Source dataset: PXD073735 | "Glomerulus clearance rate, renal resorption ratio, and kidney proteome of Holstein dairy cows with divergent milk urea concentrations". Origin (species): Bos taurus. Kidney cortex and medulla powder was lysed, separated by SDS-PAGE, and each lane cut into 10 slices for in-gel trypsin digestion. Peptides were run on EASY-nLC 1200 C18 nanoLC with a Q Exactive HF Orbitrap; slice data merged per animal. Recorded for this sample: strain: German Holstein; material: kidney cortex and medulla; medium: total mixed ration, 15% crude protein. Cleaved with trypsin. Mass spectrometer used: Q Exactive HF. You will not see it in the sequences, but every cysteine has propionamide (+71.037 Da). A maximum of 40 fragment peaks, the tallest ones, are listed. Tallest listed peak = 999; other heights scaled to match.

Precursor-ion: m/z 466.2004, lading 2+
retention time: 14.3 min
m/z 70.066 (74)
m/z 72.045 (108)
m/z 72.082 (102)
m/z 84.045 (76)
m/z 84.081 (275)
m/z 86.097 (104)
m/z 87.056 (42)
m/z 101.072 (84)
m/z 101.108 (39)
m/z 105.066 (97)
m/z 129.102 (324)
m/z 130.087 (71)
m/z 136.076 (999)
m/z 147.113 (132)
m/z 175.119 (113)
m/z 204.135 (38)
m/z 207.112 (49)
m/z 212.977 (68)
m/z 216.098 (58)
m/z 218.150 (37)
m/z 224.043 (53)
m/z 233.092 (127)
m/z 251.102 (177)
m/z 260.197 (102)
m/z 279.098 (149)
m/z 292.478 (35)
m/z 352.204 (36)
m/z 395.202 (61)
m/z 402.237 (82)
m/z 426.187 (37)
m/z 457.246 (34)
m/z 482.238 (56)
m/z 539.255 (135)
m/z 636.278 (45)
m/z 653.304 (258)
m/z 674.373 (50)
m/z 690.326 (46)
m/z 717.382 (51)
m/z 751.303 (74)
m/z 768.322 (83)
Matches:
  YDNGSGYR (confidence 0.99)
Theoretical neutral mass: 930.3832 Da; Precursor mass error: +3.3 ppm; Intensity explained: 48%; Backbone bonds with an ion: 6 of 7; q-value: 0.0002; Protein: ATP-dependent RNA helicase A (DHX9, Q28141); Protein positions: 1164-1171
Fragment matches: 175.119 is y1 +R; 395.202 is y3 +GY; 482.238 is y4 +S; 539.255 is y5 +G; 653.304 is y6 +N; 768.322 is y7 +D; 279.098 is b2 +YD; 636.278 is y6-NH3; 751.303 is y7-NH3; 251.102 is a2; 87.056 is imm. N; 136.076 is imm. Y